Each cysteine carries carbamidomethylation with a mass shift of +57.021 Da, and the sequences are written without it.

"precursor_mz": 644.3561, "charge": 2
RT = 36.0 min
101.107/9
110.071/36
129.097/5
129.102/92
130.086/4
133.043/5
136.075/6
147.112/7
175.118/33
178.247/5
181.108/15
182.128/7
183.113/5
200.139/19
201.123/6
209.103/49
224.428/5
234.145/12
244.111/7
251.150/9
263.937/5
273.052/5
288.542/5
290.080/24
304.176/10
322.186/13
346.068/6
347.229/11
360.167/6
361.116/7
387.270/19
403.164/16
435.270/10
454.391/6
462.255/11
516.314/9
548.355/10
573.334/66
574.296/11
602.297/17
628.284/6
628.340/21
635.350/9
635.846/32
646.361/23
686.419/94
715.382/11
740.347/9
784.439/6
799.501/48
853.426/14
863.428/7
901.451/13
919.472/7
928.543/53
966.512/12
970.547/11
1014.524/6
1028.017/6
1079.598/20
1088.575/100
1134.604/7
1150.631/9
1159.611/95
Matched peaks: 175.118 is y1 +R, 387.270 is y3 +LV, 516.314 is y4 +E, 573.334 is y5 +G, 686.419 is y6 +L, 799.501 is y7 +I, 928.543 is y8 +E, 1088.575 is y9 +C, 1159.611 is y10 +A, 200.139 is b2 +KA, 360.167 is b3 +C, 602.297 is b5 +EI, 715.382 is b6 +L, 901.451 is b8 +GE, 1014.524 is b9 +L, 182.128 is b2-H2O, 183.113 is b2-NH3, 101.107 is a1, 635.350 is prec-H2O 2+, 635.846 is prec-NH3 2+, 290.080 is int(CE), 361.116 is int(ACE), 403.164 is int(CEI), 133.043 is imm(C(cam))
Shortlist: {"KACEILGELVR": "99%"}
Elemental formula: C55H98N16O17S; Monoisotopic mass: 1286.7017 Da; Precursor mass error: -3.1 ppm; Explained intensity: 58%; Cleavages seen: 10 of 10; Taxon: Prevotella intermedia; Observed mass: 1286.698 Da

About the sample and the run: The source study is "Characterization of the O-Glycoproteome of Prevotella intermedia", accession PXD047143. In terms of species, the sample is from Prevotella intermedia ATCC 25611 = DSM 20706. Peptides were produced with trypsin as the protease. Analysis was carried out on Orbitrap Fusion Lumos.